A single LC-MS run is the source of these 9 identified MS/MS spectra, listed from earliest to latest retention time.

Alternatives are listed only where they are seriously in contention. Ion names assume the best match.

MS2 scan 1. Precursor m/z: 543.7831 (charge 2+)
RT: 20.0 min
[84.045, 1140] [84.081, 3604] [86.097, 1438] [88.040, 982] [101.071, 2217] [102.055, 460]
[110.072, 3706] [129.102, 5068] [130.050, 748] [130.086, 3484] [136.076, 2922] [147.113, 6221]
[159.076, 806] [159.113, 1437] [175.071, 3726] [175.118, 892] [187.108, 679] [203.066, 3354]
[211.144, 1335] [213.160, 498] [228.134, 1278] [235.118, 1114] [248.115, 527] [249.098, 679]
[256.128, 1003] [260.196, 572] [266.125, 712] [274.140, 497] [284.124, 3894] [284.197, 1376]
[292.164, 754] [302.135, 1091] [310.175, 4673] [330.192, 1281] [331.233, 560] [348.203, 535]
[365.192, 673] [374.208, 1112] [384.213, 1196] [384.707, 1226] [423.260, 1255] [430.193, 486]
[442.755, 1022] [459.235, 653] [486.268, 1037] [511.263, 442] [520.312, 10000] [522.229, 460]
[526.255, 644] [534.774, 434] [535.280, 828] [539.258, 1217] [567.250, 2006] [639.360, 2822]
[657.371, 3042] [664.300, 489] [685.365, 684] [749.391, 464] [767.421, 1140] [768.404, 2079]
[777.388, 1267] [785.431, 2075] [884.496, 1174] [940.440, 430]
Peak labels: 147.113 [y1]; 310.175 [y2]; 423.260 [y3]; 520.312 [y4]; 657.371 [y5]; 785.431 [y6]; 884.496 [y7]; 442.755 [y7 2+]; 486.268 [y8 2+]; 203.066 [b2]; 302.135 [b3]; 430.193 [b4]; 567.250 [b5]; 664.300 [b6]; 777.388 [b7]; 129.102 [y1-H2O]; 130.086 [y1-NH3]; 292.164 [y2-H2O]; 768.404 [y6-NH3]; 384.707 [y6-NH3 2+]; 284.124 [b3-H2O]; 88.040 [a1]; 175.071 [a2]; 274.140 [a3]; 539.258 [a5]; 749.391 [a7]; 534.774 [parent-H2O 2+]; 159.113 [int(SV-CO)]; 187.108 [int(SV)]; 211.144 [int(PL)]; 228.134 [int(VQ)]; 235.118 [int(HP)]; 266.125 [int(QH)]; 348.203 [int(HPL)]; 365.192 [int(VQH)]; 374.208 [int(PLY)]; 511.263 [int(HPLY)]; 84.045 [imm(Q-NH3)]; 84.081 [imm(K-NH3)]; 86.097 [imm(L/I)]; 101.071 [imm(Q)]; 110.072 [imm(H)]; 136.076 [imm(Y)]
Proposed sequence: DSVQHPLYK, probability 99%
Modifications: none | Residues whose order the peaks leave open: none

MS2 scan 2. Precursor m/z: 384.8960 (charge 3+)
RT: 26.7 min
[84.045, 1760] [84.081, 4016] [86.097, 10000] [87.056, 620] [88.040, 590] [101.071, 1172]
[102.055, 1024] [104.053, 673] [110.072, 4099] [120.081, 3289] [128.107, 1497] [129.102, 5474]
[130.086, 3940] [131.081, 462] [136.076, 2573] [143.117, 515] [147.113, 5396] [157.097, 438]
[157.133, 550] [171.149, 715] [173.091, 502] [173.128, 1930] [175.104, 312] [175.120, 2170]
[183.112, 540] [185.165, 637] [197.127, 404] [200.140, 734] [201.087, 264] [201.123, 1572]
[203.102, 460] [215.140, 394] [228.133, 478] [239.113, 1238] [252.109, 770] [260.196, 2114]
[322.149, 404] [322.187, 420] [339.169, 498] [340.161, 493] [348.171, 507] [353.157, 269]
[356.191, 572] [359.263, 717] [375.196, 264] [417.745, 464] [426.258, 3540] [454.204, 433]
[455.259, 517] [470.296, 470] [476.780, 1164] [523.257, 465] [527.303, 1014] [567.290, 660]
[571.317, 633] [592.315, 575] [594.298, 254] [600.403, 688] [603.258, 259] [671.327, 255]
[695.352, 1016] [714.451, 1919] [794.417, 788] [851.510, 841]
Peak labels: 147.113 [y1]; 260.196 [y2]; 359.263 [y3]; 600.403 [y5]; 714.451 [y6]; 851.510 [y7]; 426.258 [y7 2+]; 476.780 [y8 2+]; 527.303 [y9 2+]; 201.123 [b2]; 794.417 [b7]; 129.102 [y1-H2O]; 130.086 [y1-NH3]; 470.296 [y4-NH3]; 417.745 [y7-NH3 2+]; 183.112 [b2-H2O]; 173.128 [a2]; 200.140 [int(NL-CO)]; 203.102 [int(TT)]; 228.133 [int(NL)]; 239.113 [int(TH)]; 252.109 [int(HN)]; 322.149 [int(TTH-H2O)]; 340.161 [int(TTH)]; 353.157 [int(THN)]; 356.191 [int(NLQ)]; 454.204 [int(TTHN)]; 455.259 [int(NLQV)]; 84.045 [imm(Q-NH3)]; 84.081 [imm(K-NH3)]; 86.097 [imm(L/I)]; 87.056 [imm(N)]; 101.071 [imm(Q)]; 110.072 [imm(H)]
Proposed sequence: VTTHNLQVLK, probability 99%
Modifications: none | Residues whose order the peaks leave open: L6-Q7

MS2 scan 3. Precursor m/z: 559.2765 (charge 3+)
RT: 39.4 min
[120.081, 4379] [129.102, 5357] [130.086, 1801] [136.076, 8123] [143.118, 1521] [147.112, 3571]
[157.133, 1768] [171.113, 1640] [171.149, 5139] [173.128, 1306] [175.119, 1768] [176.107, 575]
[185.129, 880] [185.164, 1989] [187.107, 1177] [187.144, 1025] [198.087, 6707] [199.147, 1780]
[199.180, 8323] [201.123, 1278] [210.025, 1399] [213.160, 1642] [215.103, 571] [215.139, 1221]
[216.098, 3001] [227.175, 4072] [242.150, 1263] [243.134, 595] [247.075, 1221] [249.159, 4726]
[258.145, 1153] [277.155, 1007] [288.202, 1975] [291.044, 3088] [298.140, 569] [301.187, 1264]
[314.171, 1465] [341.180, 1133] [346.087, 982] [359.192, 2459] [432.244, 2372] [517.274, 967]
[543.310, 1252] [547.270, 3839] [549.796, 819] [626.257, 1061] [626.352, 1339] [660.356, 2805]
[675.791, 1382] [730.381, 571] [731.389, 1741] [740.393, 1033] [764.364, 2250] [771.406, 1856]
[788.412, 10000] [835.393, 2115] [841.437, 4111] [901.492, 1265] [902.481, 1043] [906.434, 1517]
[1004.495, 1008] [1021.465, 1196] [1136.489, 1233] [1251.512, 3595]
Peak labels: 147.112 [y1]; 764.364 [y6]; 835.393 [y7]; 906.434 [y8]; 1021.465 [y9]; 1136.489 [y10]; 1251.512 [y11]; 626.257 [y11 2+]; 675.791 [y12 2+]; 227.175 [b2]; 841.437 [b8]; 129.102 [y1-H2O]; 130.086 [y1-NH3]; 517.274 [y4-H2O]; 199.180 [a2]; 314.171 [int(VVD)]; 346.087 [int(DDD)]
Proposed sequence: IIVVDDDAANDEMKK, probability 99%
Modifications: none | Residues whose order the peaks leave open: N10-K14

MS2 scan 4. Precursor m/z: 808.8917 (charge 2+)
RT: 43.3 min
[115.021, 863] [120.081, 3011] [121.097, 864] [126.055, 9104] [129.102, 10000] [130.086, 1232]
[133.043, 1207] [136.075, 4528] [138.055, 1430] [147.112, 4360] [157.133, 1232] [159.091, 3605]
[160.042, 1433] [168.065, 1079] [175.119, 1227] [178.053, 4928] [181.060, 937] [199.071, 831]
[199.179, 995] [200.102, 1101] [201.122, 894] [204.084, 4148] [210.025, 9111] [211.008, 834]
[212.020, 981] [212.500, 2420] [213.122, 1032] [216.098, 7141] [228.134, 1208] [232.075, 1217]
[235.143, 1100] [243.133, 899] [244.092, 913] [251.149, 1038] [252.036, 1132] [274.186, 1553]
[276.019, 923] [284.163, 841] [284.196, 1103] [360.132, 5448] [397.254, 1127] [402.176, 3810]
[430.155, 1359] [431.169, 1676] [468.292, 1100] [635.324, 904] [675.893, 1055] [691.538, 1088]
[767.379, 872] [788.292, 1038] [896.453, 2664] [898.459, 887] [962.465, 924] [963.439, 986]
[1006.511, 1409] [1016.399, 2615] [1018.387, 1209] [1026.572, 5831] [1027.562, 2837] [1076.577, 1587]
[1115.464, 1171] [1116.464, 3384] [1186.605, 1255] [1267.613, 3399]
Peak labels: 147.112 [y1]; 397.254 [y3]; 468.292 [y4]; 1026.572 [y9]; 1186.605 [y10]; 232.075 [b2]; 360.132 [b3]; 431.169 [b4]; 129.102 [y1-H2O]; 130.086 [y1-NH3]; 1018.387 [b9-H2O]; 133.043 [a1]; 136.075 [imm(Y)]
Proposed sequence: C[Carbamidomethyl]AQAC[Carbamidomethyl]PYNAIAHLK, probability 99%
Modifications: carbamidomethylation on C1 and carbamidomethylation on C5 | Residues whose order the peaks leave open: C1-A2, P6-I10, H12-L13

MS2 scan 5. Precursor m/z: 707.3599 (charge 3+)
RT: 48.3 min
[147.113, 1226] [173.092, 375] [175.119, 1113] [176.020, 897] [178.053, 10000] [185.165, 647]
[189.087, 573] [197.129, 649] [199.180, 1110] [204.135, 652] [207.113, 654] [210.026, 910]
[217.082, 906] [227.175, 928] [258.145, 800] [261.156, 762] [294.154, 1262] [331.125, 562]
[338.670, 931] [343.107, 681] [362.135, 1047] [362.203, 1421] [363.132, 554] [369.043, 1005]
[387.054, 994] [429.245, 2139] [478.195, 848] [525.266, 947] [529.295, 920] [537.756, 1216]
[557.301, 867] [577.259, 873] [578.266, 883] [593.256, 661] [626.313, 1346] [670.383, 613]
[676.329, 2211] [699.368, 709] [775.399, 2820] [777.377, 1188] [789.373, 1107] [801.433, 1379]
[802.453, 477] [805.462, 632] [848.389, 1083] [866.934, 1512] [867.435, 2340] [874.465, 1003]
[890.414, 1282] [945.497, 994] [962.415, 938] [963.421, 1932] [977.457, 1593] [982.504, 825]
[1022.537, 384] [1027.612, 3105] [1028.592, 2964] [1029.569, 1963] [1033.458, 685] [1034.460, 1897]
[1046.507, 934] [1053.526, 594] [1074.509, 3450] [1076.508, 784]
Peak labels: 147.113 [y1]; 204.135 [y2]; 261.156 [y3]; 362.203 [y4]; 525.266 [y5]; 626.313 [y6]; 789.373 [y7]; 529.295 [b5]; 676.329 [b6]; 338.670 [b6 2+]; 775.399 [b7]; 874.465 [b8]; 173.092 [y4-NH3 2+]
Proposed sequence: KLTDAM[Oxidation]VVVSPSSYTYTGGK, probability 99%
Modifications: oxidation on M6 | Residues whose order the peaks leave open: K1-A5, V9-S13

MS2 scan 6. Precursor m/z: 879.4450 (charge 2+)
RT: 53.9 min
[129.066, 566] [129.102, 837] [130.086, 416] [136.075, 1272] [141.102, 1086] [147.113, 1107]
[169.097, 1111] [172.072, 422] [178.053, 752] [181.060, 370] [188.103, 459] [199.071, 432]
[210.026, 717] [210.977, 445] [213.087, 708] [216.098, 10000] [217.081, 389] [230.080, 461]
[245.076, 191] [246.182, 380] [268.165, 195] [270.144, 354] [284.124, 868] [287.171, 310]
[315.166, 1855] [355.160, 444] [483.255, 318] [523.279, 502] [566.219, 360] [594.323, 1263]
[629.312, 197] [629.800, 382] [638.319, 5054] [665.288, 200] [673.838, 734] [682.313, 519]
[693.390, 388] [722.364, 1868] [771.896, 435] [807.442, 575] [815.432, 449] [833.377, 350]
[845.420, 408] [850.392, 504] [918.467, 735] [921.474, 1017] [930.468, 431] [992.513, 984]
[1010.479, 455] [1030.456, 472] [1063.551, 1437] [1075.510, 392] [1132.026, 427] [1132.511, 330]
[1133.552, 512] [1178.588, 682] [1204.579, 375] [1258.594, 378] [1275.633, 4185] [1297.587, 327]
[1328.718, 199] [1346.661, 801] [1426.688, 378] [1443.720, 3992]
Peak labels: 147.113 [y1]; 246.182 [y2]; 594.323 [y5]; 693.390 [y6]; 807.442 [y7]; 921.474 [y8]; 992.513 [y9]; 1063.551 [y10]; 1178.588 [y11]; 1275.633 [y12]; 638.319 [y12 2+]; 1346.661 [y13]; 673.838 [y13 2+]; 1443.720 [y14]; 722.364 [y14 2+]; 771.896 [y15 2+]; 216.098 [b2]; 315.166 [b3]; 483.255 [b5]; 129.102 [y1-H2O]; 130.086 [y1-NH3]; 1258.594 [y12-NH3]; 629.312 [y12-H2O 2+]; 629.800 [y12-NH3 2+]; 1426.688 [y14-NH3]; 199.071 [b2-NH3]; 188.103 [a2]; 287.171 [a3]; 141.102 [int(PA-CO)]; 169.097 [int(PA)]; 213.087 [int(PD)]; 268.165 [int(VPA)]; 284.124 [int(APD)]; 355.160 [int(APDA)]; 136.075 [imm(Y)]
Proposed sequence: TNVPAPDAANNVANYVK, probability 99%
Modifications: none | Residues whose order the peaks leave open: T1-N2, A13-Y15

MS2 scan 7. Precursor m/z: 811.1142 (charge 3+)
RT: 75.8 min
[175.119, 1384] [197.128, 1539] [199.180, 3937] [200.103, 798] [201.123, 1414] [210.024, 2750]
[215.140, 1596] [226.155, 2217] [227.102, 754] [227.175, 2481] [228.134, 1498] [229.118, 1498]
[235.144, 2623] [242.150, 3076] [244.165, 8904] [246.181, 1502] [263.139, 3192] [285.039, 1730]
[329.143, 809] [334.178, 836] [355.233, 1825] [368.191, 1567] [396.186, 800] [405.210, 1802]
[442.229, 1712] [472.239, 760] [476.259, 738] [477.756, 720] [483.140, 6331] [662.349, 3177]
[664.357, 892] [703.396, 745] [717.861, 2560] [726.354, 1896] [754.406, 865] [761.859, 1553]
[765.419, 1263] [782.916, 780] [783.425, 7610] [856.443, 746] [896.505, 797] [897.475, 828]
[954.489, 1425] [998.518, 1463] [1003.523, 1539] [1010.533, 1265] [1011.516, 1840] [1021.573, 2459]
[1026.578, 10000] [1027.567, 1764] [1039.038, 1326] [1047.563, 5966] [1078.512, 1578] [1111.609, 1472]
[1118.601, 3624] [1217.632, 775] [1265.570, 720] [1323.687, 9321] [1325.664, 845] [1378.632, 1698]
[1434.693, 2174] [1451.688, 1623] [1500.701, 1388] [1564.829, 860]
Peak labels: 246.181 [y2]; 703.396 [y7]; 998.518 [y10]; 1111.609 [y11]; 1323.687 [y13]; 662.349 [y13 2+]; 1564.829 [y15]; 782.916 [y15 2+]; 1003.523 [y20 2+]; 1039.038 [y21 2+]; 227.175 [b2]; 355.233 [b3]; 754.406 [b8]; 717.861 [y14-NH3 2+]; 199.180 [a2]; 228.134 [int(GGL)]; 329.143 [int(GGVD)]
Proposed sequence: LLQAGGVDIIQPDLSHAGGLTEVK, probability 90%
Modifications: none | Residues whose order the peaks leave open: G5-D8, I10-Q11, P12-D13, S15-A17, G18-E22, V23-K24

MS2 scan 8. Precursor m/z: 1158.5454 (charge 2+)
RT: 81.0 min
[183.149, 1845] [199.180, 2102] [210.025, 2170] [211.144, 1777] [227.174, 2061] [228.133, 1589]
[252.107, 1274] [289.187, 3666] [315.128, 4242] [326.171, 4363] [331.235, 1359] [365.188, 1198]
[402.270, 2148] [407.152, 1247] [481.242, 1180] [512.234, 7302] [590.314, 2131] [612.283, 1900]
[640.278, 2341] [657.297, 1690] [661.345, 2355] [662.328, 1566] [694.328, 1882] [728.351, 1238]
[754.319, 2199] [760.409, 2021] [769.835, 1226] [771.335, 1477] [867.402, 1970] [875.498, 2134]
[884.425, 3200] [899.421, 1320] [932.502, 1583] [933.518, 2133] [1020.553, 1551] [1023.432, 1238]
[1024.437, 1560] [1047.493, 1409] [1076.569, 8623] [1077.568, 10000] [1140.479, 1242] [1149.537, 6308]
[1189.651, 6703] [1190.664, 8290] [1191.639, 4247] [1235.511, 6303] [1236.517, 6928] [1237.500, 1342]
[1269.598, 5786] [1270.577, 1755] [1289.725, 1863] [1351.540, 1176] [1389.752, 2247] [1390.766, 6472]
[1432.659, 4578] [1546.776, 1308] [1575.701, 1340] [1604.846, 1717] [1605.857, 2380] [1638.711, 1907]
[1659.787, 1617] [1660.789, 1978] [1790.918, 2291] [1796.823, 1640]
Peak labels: 289.187 [y3]; 590.314 [y6]; 661.345 [y7]; 760.409 [y8]; 1269.598 [y13]; 1432.659 [y14]; 1659.787 [y16]; 1796.823 [y17]; 407.152 [b3]; 657.297 [b5]; 771.335 [b6]; 884.425 [b7]; 1047.493 [b8]; 640.278 [b5-NH3]; 754.319 [b6-NH3]; 867.402 [b7-NH3]; 769.835 [b13-H2O 2+]; 1638.711 [b14-NH3]; 1149.537 [parent-H2O 2+]; 365.188 [int(IHN)]; 1660.789 [y16 M+1]
Proposed sequence: QYDIHNLYGYSMAVATAEAAK, probability 90%
Modifications: none | Residues whose order the peaks leave open: Q1-D3, G9-A13, T16-E18, A19-K21

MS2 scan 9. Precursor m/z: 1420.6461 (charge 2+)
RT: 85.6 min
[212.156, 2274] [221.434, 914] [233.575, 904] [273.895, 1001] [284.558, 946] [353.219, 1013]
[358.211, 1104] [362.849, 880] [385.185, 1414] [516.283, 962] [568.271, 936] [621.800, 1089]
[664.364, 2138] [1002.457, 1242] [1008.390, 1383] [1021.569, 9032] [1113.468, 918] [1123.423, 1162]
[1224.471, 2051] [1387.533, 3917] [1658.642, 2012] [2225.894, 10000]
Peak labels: 1008.390 [y8]; 1123.423 [y9]; 1224.471 [y10]; 1387.533 [y11]; 1658.642 [y14]; 2225.894 [y19]; 1113.468 [y19 2+]; 353.219 [b4-H2O]; 568.271 [int(PLNNE)]
Proposed sequence: ALVSMLPLNNEGDVYTDSC[Carbamidomethyl]EDDLNR, probability 90%
Modifications: carbamidomethylation on C19 | Residues whose order the peaks leave open: A1-L6, P7-E11, G12-V14, S18-R25

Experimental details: The sample: organism: human gut metagenome; material: feces; clinical group: healthy; extract: protein fraction from sequential DNA/RNA/protein extraction, in-gel tryptic digest. The proteins underwent trypsin digestion. Measured on Q Exactive HF.